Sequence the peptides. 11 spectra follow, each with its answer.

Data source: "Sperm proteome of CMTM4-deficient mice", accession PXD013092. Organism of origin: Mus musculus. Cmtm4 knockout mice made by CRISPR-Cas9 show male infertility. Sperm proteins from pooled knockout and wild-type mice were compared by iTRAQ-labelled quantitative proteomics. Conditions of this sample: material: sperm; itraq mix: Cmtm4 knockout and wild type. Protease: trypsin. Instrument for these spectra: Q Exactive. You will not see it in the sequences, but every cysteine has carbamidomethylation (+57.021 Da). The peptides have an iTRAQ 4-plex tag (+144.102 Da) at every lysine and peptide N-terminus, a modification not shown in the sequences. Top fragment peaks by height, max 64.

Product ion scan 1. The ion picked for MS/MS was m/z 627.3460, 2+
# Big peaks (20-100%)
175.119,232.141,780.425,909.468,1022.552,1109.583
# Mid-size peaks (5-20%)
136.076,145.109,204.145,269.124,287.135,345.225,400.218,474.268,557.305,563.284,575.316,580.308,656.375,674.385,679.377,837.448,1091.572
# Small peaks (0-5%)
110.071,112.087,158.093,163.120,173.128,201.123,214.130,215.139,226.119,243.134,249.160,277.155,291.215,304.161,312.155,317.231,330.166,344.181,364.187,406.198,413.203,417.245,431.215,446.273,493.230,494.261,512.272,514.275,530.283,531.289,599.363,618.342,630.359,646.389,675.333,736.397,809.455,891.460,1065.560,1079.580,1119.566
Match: SLETVYLER (confident, 99%)
Fragment annotation: 112.087 [R-NH3 immonium], 136.076 [Y immonium], 145.109 [intact tag], 158.093 [y1-NH3+], 173.128 [internal-TV-CO], 175.119 [y1+], 201.123 [internal-TV], 204.145 [a1+], 215.139 [internal-LE-CO], 232.141 [b1+], 243.134 [internal-LE], 249.160 [internal-YL-CO], 277.155 [internal-YL], 287.135 [y2-NH3+], 304.161 [y2+], 312.155 [internal-ETV-H2O], 317.231 [a2+], 330.166 [internal-ETV], 344.181 [internal-LET], 345.225 [b2+], 364.187 [internal-TVY], 400.218 [y3-NH3+], 406.198 [internal-YLE], 417.245 [y3+], 446.273 [a3+], 474.268 [b3+], 493.230 [internal-ETVY], 557.305 [b4-H2O+], 563.284 [y4-NH3+], 575.316 [b4+], 580.308 [y4+], 618.342 [precursor-H2O++], 646.389 [a5+], 656.375 [b5-H2O+], 674.385 [b5+], 679.377 [y5+], 780.425 [y6+], 809.455 [a6+], 837.448 [b6+], 891.460 [y7-H2O+], 909.468 [y7+], 1022.552 [y8+], 1079.580 [b8+]

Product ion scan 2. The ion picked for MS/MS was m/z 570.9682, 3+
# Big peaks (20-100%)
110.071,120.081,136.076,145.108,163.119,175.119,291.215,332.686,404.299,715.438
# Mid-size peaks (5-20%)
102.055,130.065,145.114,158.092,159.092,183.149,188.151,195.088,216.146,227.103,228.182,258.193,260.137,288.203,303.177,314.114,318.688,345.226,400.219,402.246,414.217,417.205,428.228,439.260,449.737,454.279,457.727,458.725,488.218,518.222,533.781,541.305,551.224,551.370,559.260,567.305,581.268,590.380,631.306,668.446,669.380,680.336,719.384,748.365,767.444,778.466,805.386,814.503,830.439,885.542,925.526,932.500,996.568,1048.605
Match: YGPLSGVNVVYDQR (probable, 90%)
Fragment annotation: 136.076 [Y immonium], 145.108 [intact tag], 158.092 [y1-NH3+], 175.119 [y1+], 303.177 [y2+], 581.268 [y4+], 680.336 [y5+], 719.384 [b6+], 932.500 [b8+]

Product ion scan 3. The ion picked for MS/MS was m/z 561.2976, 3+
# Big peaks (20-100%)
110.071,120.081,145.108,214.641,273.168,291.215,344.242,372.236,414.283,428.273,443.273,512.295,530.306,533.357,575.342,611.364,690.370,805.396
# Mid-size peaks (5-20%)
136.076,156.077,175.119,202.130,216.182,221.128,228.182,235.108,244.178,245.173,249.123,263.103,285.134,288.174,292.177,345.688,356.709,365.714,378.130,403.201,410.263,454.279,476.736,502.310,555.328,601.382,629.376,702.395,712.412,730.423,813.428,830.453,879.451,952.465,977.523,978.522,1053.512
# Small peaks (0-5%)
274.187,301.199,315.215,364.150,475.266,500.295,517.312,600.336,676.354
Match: GAVASVTFDDFHK (confident, 99%)
Fragment annotation: 110.071 [H immonium], 120.081 [F immonium], 145.108 [intact tag], 202.130 [b1+], 214.641 [y2++], 221.128 [internal-TF-CO], 235.108 [internal-FD-CO], 245.173 [a2+], 249.123 [internal-TF], 263.103 [internal-FD], 273.168 [b2+], 274.187 [y1-NH3+], 285.134 [internal-FH], 288.174 [y3++], 291.215 [y1+], 344.242 [a3+], 345.688 [y4++], 364.150 [internal-TFD], 372.236 [b3+], 378.130 [internal-FDD], 403.201 [y5++], 410.263 [y2-H2O+], 428.273 [y2+], 443.273 [b4+], 476.736 [y6++], 502.310 [a5+], 512.295 [b5-H2O+], 530.306 [b5+], 575.342 [y3+], 601.382 [a6+], 611.364 [b6-H2O+], 629.376 [b6+], 690.370 [y4+], 712.412 [b7-H2O+], 730.423 [b7+], 805.396 [y5+], 952.465 [y6+], 1053.512 [y7+]

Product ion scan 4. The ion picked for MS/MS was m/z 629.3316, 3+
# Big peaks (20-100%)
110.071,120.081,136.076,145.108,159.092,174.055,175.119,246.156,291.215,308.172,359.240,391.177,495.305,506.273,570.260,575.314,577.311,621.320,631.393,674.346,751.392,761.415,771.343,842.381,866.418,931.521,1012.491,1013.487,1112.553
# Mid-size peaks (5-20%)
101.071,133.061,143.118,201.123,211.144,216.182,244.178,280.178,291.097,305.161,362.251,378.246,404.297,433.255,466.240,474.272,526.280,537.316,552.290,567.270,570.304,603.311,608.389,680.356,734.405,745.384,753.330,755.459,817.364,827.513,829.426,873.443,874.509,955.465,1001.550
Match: TVEEAAQLALDYM[Oxidation]K (probable, 90%)
Fragment annotation: 101.071 [Q immonium], 136.076 [Y immonium], 145.108 [intact tag], 246.156 [b1+], 291.215 [y1+], 474.272 [b3+], 537.316 [y3-CH4SO+], 575.314 [a4+], 603.311 [b4+], 674.346 [b5+], 745.384 [b6+], 829.426 [y5+], 873.443 [b7+]

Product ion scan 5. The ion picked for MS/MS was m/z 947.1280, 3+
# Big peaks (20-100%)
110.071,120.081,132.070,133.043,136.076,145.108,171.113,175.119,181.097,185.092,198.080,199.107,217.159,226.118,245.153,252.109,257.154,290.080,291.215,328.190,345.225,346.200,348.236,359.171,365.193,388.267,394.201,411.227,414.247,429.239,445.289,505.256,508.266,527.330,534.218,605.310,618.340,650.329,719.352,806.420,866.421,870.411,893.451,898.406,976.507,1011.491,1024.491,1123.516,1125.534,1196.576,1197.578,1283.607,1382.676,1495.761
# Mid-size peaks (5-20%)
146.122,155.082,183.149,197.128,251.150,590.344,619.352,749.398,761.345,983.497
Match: SLCIPFNPLCELQPGAMCVCGK (probable, 90%)
Fragment annotation: 120.081 [F immonium], 133.043 [C(cam) immonium], 145.108 [intact tag], 226.118 [internal-PGA], 291.215 [y1+], 345.225 [b2+], 348.236 [y2+], 359.171 [internal-PFN], 505.256 [b3+], 508.266 [y3+], 590.344 [a4+], 618.340 [b4+], 898.406 [y6+], 976.507 [b7+], 1123.516 [y9+]

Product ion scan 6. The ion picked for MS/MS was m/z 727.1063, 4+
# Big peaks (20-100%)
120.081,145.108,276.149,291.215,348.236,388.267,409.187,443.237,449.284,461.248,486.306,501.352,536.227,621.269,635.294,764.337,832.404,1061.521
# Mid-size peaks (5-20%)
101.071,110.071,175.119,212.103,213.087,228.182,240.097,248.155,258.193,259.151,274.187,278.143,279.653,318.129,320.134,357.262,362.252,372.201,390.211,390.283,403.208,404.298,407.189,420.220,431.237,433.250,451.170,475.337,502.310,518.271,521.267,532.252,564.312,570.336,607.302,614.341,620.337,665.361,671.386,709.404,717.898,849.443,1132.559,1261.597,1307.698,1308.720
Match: ASSAPLQGEQEPPAHEAPDTQVTSASR (probable, 90%)
Fragment annotation: 101.071 [Q immonium], 110.071 [H immonium], 145.108 [intact tag], 175.119 [y1+], 372.201 [b3-H2O+], 390.211 [b3+], 403.208 [internal-PPAH], 420.220 [y4+], 433.250 [a4+], 443.237 [b4-H2O+], 461.248 [b4+], 521.267 [y5+], 532.252 [internal-PPAHE], 620.337 [y6+], 671.386 [b6+], 832.404 [y16++], 849.443 [y8+], 1061.521 [y10+], 1132.559 [y11+], 1261.597 [y12+]

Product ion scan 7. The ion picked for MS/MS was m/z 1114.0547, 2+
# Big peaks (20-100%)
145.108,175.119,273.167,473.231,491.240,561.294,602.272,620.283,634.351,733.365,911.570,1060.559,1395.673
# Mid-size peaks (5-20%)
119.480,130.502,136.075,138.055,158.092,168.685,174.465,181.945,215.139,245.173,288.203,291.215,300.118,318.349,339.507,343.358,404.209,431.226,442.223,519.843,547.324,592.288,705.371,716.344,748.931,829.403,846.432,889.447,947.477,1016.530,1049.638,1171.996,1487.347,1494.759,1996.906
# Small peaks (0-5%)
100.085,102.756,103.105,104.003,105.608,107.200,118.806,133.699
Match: QMSEIVGYDLTPDSGTTLR (confident, 99%)
Fragment annotation: 136.075 [Y immonium], 145.108 [intact tag], 158.092 [y1-NH3+], 175.119 [y1+], 215.139 [internal-LT], 245.173 [a1+], 273.167 [b1+], 288.203 [y2+], 300.118 [internal-PDS], 404.209 [b2+], 473.231 [b3-H2O+], 491.240 [b3+], 547.324 [y5+], 592.288 [a4+], 602.272 [b4-H2O+], 620.283 [b4+], 634.351 [y6+], 705.371 [a5+], 716.344 [b5-NH3+], 733.365 [b5+], 829.403 [y8-NH3+], 846.432 [y8+], 889.447 [b7+], 947.477 [y9+], 1060.559 [y10+], 1395.673 [y13+]

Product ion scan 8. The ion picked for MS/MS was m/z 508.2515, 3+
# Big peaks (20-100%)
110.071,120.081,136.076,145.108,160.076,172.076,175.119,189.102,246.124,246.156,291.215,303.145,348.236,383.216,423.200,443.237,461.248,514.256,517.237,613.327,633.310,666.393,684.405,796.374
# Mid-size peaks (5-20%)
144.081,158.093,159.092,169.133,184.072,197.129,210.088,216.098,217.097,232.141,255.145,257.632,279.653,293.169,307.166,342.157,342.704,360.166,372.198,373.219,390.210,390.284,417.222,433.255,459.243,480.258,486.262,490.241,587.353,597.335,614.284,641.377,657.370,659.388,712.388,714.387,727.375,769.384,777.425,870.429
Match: EQDPLYGSWQR (probable, 95%)
Fragment annotation: 136.076 [Y immonium], 145.108 [intact tag], 158.093 [y1-NH3+], 159.092 [W immonium], 175.119 [y1+], 246.156 [a1+], 517.237 [b3+], 614.284 [b4+], 633.310 [y5+], 727.375 [b5+], 796.374 [y6+]

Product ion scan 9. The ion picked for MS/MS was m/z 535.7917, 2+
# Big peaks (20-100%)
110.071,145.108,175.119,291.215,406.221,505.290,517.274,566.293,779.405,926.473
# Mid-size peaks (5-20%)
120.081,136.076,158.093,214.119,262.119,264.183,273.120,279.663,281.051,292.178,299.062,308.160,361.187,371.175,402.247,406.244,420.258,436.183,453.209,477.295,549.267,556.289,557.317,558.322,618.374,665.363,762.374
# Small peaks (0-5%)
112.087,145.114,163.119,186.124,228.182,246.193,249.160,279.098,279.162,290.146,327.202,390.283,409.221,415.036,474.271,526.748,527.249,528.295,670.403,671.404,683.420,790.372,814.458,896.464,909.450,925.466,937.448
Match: FNVLYDR (confident, 99%)
Fragment annotation: 112.087 [R-NH3 immonium], 120.081 [F immonium], 136.076 [Y immonium], 145.108 [intact tag], 158.093 [y1-NH3+], 175.119 [y1+], 186.124 [internal-NV-CO], 214.119 [internal-NV], 264.183 [a1+], 273.120 [y2-NH3+], 279.098 [internal-YD], 290.146 [y2+], 292.178 [b1+], 327.202 [internal-NVL], 406.221 [b2+], 436.183 [y3-NH3+], 453.209 [y3+], 477.295 [a3+], 505.290 [b3+], 549.267 [y4-NH3+], 566.293 [y4+], 618.374 [b4+], 665.363 [y5+], 762.374 [y6-NH3+], 779.405 [y6+], 896.464 [b6+]

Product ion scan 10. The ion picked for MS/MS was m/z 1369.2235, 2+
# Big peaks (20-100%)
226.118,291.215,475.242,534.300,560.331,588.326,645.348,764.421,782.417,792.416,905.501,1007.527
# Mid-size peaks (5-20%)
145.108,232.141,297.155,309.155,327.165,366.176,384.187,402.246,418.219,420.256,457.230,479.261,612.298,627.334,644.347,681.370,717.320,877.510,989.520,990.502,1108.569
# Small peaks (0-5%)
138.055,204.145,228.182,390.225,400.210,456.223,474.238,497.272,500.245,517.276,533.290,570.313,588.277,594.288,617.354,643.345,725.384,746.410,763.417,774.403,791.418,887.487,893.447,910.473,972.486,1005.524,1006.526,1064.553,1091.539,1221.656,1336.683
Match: SWGLGFLPQASIDLTPQTFNEK (confident, 99%)
Fragment annotation: 145.108 [intact tag], 204.145 [a1+], 226.118 [internal-PQ], 232.141 [b1+], 291.215 [y1+], 297.155 [internal-PQA], 309.155 [internal-TPQ-H2O], 327.165 [internal-TPQ], 384.187 [internal-PQAS], 390.225 [a2+], 400.210 [b2-H2O+], 402.246 [y2-H2O+], 418.219 [b2+], 420.256 [y2+], 457.230 [b3-H2O+], 474.238 [internal-PQTF], 475.242 [b3+], 497.272 [internal-PQASI], 517.276 [y3-NH3+], 534.300 [y3+], 560.331 [a4+], 570.313 [b4-H2O+], 588.277 [internal-PQTFN], 588.326 [b4+], 612.298 [internal-PQASID], 617.354 [a5+], 627.334 [b5-H2O+], 645.348 [b5+], 681.370 [y4+], 717.320 [internal-PQTFNE], 725.384 [y11++], 764.421 [a6+], 774.403 [b6-H2O+], 782.417 [y5+], 792.416 [b6+], 877.510 [a7+], 887.487 [b7-H2O+], 893.447 [y6-NH3+], 905.501 [b7+], 910.473 [y6+], 989.520 [y7-H2O+], 990.502 [y7-NH3+], 1007.527 [y7+], 1091.539 [y8-NH3+], 1108.569 [y8+], 1221.656 [y9+], 1336.683 [y10+]

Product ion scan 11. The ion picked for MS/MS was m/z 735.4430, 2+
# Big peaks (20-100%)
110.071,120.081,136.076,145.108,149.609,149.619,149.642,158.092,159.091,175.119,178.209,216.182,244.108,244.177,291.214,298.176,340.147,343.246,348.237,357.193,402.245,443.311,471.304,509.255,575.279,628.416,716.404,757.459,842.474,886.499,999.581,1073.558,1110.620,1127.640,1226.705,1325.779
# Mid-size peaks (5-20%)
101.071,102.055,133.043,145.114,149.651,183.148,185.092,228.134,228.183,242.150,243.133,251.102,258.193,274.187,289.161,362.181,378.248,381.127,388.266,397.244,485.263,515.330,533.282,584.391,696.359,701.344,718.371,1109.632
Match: VVQLEELLQVR (confident, 99%)
Fragment annotation: 101.071 [Q immonium], 102.055 [E immonium], 145.108 [intact tag], 158.092 [y1-NH3+], 175.119 [y1+], 216.182 [a1+], 228.134 [internal-VQ], 242.150 [internal-QL], 243.133 [internal-LE], 244.177 [b1+], 274.187 [y2+], 343.246 [b2+], 402.245 [y3+], 443.311 [a3+], 471.304 [b3+], 485.263 [internal-LEEL], 515.330 [y4+], 584.391 [b4+], 628.416 [y5+], 757.459 [y6+], 842.474 [b6+], 886.499 [y7+], 999.581 [y8+], 1109.632 [y9-H2O+], 1110.620 [y9-NH3+], 1127.640 [y9+], 1226.705 [y10+]